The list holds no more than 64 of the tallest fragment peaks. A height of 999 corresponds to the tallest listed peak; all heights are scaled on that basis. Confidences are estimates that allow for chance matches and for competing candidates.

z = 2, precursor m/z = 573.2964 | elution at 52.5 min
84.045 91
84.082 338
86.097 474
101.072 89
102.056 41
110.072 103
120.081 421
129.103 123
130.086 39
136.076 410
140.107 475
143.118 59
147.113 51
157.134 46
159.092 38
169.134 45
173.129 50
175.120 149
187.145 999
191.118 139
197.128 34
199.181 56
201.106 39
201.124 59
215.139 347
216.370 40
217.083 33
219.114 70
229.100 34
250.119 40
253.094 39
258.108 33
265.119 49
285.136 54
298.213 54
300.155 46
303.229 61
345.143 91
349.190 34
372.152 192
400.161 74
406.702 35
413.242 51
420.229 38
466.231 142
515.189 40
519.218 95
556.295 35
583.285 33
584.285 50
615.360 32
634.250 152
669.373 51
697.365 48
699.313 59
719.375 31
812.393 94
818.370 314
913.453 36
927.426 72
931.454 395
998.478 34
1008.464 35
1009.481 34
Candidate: TLLK[Propionyl]DFHDT
Conf.: 0.90
Calculated mass: 1144.5764 Da; Precursor mass error: +1.6 ppm; Backbone bonds with an ion: 5 of 8; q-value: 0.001; Source protein: E3 ubiquitin-protein ligase ARIH2 (ARIH2, O95376); Protein positions: 485-493; Precursor neutral mass: 1144.578 Da; Residues the ladder does not order: T1-L2, H7-T9
Interpreted peaks: y3 372.152 | y4 519.218 | y5 634.250 | y6 818.370 | y7 931.454 | y7²⁺ 466.231 | b2 215.139 | y1-H2O 102.056 | y2-H2O 217.083 | b2-H2O 197.128 | a2 187.145 | int. HD 253.094 | int. FH 285.136 | int. LK[Propionyl] 298.213 | int. K[Propionyl]D 300.155 | int. DFH 400.161 | int. LK[Propionyl]D 413.242 | int. DFHD 515.189 | int. K[Propionyl]DFH 584.285 | imm. L/I 86.097 | imm. H 110.072 | imm. F 120.081

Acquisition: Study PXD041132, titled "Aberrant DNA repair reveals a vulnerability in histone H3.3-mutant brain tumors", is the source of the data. Source organism: Homo sapiens. The digestion used trypsin. Fragmentation was carried out by HCD, with Q Exactive HF as the instrument.